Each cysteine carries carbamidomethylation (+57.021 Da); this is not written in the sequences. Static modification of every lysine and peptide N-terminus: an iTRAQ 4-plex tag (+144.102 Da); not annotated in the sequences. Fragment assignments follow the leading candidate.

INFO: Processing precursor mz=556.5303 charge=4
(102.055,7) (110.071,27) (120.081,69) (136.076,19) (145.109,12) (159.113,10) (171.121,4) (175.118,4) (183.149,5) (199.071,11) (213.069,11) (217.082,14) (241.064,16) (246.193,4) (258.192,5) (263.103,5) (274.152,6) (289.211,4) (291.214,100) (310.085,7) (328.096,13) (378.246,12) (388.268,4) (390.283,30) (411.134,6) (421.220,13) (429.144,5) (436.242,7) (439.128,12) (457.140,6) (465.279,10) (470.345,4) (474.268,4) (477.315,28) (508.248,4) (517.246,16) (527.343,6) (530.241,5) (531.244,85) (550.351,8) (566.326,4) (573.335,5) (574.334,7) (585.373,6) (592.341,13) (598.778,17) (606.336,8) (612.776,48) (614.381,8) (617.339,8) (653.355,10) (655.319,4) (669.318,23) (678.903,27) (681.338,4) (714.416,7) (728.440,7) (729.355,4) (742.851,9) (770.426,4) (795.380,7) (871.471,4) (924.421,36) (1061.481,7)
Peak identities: 291.214 = y(1), 531.244 = b(8)++, 120.081 = Imm-F, 612.776 = b(9)++, 924.421 = b(7), 390.283 = y(2), 477.315 = y(3), 110.071 = Imm-H, 669.318 = b(10)++, 136.076 = Imm-Y, 421.220 = b(2), 592.341 = y(4), 145.109 = tag ion, 742.851 = b(11)++, 574.334 = y(4)-H2O, 1061.481 = b(8), 102.055 = Imm-E, 795.380 = b(6), 274.152 = b(1), 263.103 = internal-FD, 681.338 = b(4)
Peptide: EFPYGGEHYIFFDSVK
Estimated confidence: very strong
Mods: only the fixed ones; Chemical formula: C102[13C]6H147N21[15N]2O28; Calculated mass: 2222.0928 Da; Share of listed intensity explained: 62%; Cleavages seen: 13 of 15; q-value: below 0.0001; Observed mass: 2222.092 Da; Order not shown by the fragments: P3-Y4

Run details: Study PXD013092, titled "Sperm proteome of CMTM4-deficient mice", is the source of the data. The sample material stems from Mus musculus. Experimental condition: material: sperm; itraq mix: Cmtm4 knockout and wild type. The digestion used trypsin. Which instrument? Q Exactive.